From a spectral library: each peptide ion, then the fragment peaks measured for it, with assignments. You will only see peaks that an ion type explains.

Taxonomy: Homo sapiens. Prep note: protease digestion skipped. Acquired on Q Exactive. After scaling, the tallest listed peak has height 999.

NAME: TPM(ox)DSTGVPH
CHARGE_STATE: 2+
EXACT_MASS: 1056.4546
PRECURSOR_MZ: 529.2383
m/z|int|Ion
253.130|999|y2
235.119|716|y2-18
956.409|654|y9
156.077|285|y1
795.365|194|y8-64
171.113|192|a2
712.328|191|y7
805.339|169|b8
199.108|158|b2
360.121|130|internal-PM(ox)D
787.336|128|b8-18
706.265|128|b7
597.299|91|y6
510.273|89|y5
409.223|74|y4
//
Assignment confidence: very high

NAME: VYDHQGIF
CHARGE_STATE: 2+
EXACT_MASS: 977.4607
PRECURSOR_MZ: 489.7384
m/z|int|Ion
700.303|999|b6
166.086|713|y1
785.395|464|a7
136.076|410|immonium Y
235.143|283|a2
813.389|275|b7
879.398|247|y7
643.284|190|b5
438.172|166|internal-DHQG
672.311|159|a6
381.152|140|internal-DHQ
544.213|129|internal-YDHQ
515.222|125|b4
716.327|124|y6
487.231|113|a4
416.158|106|internal-YDH
683.278|84|b6-17
682.291|65|b6-18
323.146|57|internal-HQG
299.171|46|internal-QGI
601.313|44|y5
//
Assignment confidence: very high

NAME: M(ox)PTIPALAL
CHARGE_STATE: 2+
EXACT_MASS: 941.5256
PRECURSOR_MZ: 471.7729
m/z|int|Ion
132.102|999|y1
627.317|969|b6
441.217|591|b4-18
459.226|475|b4
740.401|452|b7
203.139|444|y2
245.095|212|b2
431.233|122|a4
//
Assignment confidence: very high

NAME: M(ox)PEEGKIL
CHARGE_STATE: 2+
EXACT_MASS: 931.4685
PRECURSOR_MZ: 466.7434
m/z|int|Ion
785.439|999|y7
624.297|695|b6-64
737.382|635|b7-64
688.296|391|b6
132.102|326|y1
932.474|294|precursor
541.262|288|internal-PEEGK
245.186|275|y2
181.097|256|b2-64
773.385|242|a7
801.379|218|b7
654.348|214|internal-PEEGKI
430.302|190|y4
245.095|188|b2
559.343|185|y5
783.367|165|b7-18
688.392|151|y6
541.336|137|y5-18
496.204|136|b5-64
374.139|133|b3
670.281|128|b6-18
503.180|121|b4
428.251|114|internal-EGKI
560.203|107|b5
217.100|93|a2
310.140|75|b3-64
439.183|75|b4-64
//
Assignment confidence: very high

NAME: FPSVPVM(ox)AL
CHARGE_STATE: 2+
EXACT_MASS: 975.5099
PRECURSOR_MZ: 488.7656
m/z|int|Ion
627.350|999|b6
774.387|338|b7
344.163|312|internal-PVM(ox)
132.102|242|y1
203.139|230|y2
431.228|173|b4
528.281|153|b5
413.219|142|b4-18
609.338|140|b6-18
403.234|98|a4
415.200|95|internal-PVM(ox)A
599.355|95|a6
314.148|90|b3-18
383.229|89|internal-SVPV
245.129|84|b2
482.300|83|y5-64
332.160|75|b3
350.174|73|y3
266.150|72|internal-PSV-18
546.294|69|y5
668.393|69|y7-64
217.134|65|a2
219.081|61|internal-M(ox)A
191.085|51|internal-M(ox)A-28
197.129|50|internal-VP
510.271|49|b5-18
827.418|46|b8-18
480.282|42|internal-PSVPV
756.372|38|b7-18
169.134|34|internal-VP-28
284.161|31|internal-PSV
286.176|31|y3-64
845.420|30|b8
765.448|26|y8-64
247.111|26|internal-VM(ox)
//
Assignment confidence: high

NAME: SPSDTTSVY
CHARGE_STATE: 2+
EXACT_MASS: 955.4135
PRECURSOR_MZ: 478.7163
m/z|int|Ion
182.081|999|y1
136.076|860|immonium Y
658.274|257|b7-18
488.199|156|b5
185.092|141|b2
272.126|87|b3
369.137|77|b4-18
//
Assignment confidence: very high